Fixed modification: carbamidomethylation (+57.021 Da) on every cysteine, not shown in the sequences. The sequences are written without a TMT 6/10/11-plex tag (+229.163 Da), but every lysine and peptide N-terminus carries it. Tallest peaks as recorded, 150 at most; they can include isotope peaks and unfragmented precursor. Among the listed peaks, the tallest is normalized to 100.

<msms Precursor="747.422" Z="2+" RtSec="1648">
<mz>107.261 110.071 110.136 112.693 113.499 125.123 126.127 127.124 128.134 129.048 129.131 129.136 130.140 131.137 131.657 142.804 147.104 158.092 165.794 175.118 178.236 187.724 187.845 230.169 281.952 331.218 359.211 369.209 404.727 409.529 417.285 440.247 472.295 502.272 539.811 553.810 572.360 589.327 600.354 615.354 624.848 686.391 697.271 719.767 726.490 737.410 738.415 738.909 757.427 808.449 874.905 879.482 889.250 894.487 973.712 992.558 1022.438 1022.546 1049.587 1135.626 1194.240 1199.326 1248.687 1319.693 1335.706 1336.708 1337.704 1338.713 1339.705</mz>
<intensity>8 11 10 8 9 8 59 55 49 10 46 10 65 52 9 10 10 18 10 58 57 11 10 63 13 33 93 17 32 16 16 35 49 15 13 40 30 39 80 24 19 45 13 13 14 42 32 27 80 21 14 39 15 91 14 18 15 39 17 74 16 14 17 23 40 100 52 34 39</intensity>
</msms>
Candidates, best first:
#1 ELQHAALGGAAAR 99%
PTMs: only the fixed ones | Molecular formula: C61[13C]4H109N20[15N]O19 | Monoisotopic mass: 1492.8313 Da | Bonds covered: 12 of 12 | Protein match: Secretory carrier-associated membrane protein (SCAMP3, A0ABI7WZ06) | Residues: 93-105 | Organism: Felis catus | Precursor neutral mass: 1492.829 Da | Residues whose order the peaks leave open: none
Explained peaks: y1 175.118 | y6 502.272 | y7 615.354 | y8 686.391 | y9 757.427 | y10 894.487 | y11 1022.546 | y12 1135.626 | b1 359.211 | b2 472.295 | b3 600.354 | b4 737.410 | b5 808.449 | b6 879.482 | b6++ 440.247 | b8 1049.587 | b9++ 553.810 | b10++ 589.327 | b11 1248.687 | b11++ 624.848 | y1-NH3 158.092 | a1 331.218 | a3 572.360 | immonium H 110.071 | whole tag 230.169 | reporter ion 126.127 | reporter ion 127.124 | reporter ion 128.134 | reporter ion 129.131 | reporter ion 129.136 | reporter ion 130.140 | reporter ion 131.137 | b4 isotope 738.415

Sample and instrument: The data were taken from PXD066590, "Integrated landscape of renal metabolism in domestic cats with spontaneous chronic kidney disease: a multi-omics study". Taxonomy: Felis catus. Sample conditions: material: kidney cortex. Digestion: trypsin. Run on Orbitrap Fusion Lumos.